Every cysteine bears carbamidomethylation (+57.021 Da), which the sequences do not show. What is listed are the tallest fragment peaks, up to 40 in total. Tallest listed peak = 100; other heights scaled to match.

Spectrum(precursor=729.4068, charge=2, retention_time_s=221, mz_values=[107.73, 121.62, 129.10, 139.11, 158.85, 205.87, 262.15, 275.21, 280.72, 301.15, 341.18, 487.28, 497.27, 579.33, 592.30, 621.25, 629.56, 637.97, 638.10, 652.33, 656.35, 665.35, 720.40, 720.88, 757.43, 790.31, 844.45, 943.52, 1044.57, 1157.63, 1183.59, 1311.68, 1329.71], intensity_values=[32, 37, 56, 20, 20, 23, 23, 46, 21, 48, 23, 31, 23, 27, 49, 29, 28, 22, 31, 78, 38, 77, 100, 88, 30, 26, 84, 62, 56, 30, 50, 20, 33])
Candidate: KGDLTVSGGRPDKK (99%)
Calculated mass: 1456.7998 Da; Precursor mass error: -0.5 ppm; Bond coverage: 9 of 13; Source protein: ATP-dependent RNA helicase SUB2 (ASPBRDRAFT_129965, A0A1L9UE91); Residues: 35-48; Measured neutral mass: 1456.799 Da
Matched peaks: 129.10 (y1-H2O), 275.21 (y2), 301.15 (b3), 487.28 (y4), 497.27 (b5-H2O), 579.33 (y11++), 592.30 (b12++), 656.35 (b13++), 665.35 (y13++), 720.40 (p-H2O++), 720.88 (p-NH3++), 757.43 (y7), 844.45 (y8), 943.52 (y9), 1044.57 (y10), 1183.59 (b12), 1311.68 (b13), 1329.71 (y13)

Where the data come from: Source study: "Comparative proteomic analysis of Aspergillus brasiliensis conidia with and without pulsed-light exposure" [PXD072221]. Biological source: Aspergillus brasiliensis CBS 101740. Proteins briefly migrated in SDS-PAGE, excised as a single band, cysteines alkylated, trypsin digested; label-free LC-MS/MS on a Q Exactive HF. Conditions of this sample: strain: CBS 101740; material: conidia; treatment: pulsed light; dose: 1.24 J/cm2. Digestion of the proteins employed trypsin. Instrument | Q Exactive HF.